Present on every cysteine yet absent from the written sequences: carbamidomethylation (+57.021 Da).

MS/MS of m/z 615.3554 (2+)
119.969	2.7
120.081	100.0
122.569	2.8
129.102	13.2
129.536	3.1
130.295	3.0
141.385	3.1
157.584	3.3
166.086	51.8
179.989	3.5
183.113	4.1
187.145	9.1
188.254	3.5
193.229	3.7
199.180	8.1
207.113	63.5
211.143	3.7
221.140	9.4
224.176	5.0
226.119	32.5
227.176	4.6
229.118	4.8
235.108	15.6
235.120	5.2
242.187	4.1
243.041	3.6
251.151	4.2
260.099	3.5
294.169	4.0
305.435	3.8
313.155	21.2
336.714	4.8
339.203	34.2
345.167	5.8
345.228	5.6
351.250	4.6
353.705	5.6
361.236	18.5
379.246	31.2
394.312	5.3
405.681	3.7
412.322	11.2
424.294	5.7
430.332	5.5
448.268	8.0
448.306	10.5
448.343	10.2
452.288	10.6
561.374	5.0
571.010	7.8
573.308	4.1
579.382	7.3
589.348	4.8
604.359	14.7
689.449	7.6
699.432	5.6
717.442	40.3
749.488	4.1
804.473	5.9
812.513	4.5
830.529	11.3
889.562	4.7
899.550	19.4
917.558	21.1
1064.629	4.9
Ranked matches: {"KLHPQLISFF": 0.99}
Mods: none | Monoisotopic mass: 1228.6968 Da | Precursor error: -0.5 ppm | Share of listed intensity explained: 73% | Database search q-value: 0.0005 | Protein match: Ceramide kinase 1 (cerk-1, Q9TZI1) | Location: 515-524 | Species: Caenorhabditis elegans | Measured neutral mass: 1228.696 Da | Order taken from the database: K1-L2, P4-Q5
Peaks accounted for:
* 166.086 = y1+
* 313.155 = y2+
* 242.187 = b2+
* 379.246 = b3+
* 604.359 = b5+
* 717.442 = b6+
* 830.529 = b7+
* 917.558 = b8+
* 1064.629 = b9+
* 224.176 = b2-H2O+
* 361.236 = b3-H2O+
* 294.169 = b5-NH3++
* 699.432 = b6-H2O+
* 812.513 = b7-H2O+
* 899.550 = b8-H2O+
* 351.250 = a3+
* 689.449 = a6+
* 889.562 = a8+
* 199.180 = int. LI-CO
* 207.113 = int. SF-CO
* 226.119 = int. PQ
* 227.176 = int. LI
* 235.108 = int. SF
* 235.120 = int. HP
* 251.151 = int. LH
* 339.203 = int. PQL
* 452.288 = int. PQLI
* 120.081 = immonium F

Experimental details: Source species: Caenorhabditis elegans. Recorded for this sample: strain: syp-4::ha(ie29); gfp::cosa-1(meIs8); genotype: HA-tagged SYP-4, GFP-tagged COSA-1; material: meiotic nuclei from germline; time: young adult (48 hours after L1); medium: peptone-enriched nematode growth medium with E. coli OP50; treatment: bait: anti-HA antibody (SYP-4::HA); extract: anti-HA immunoprecipitation, in-gel digestion. The digestion used chymotrypsin.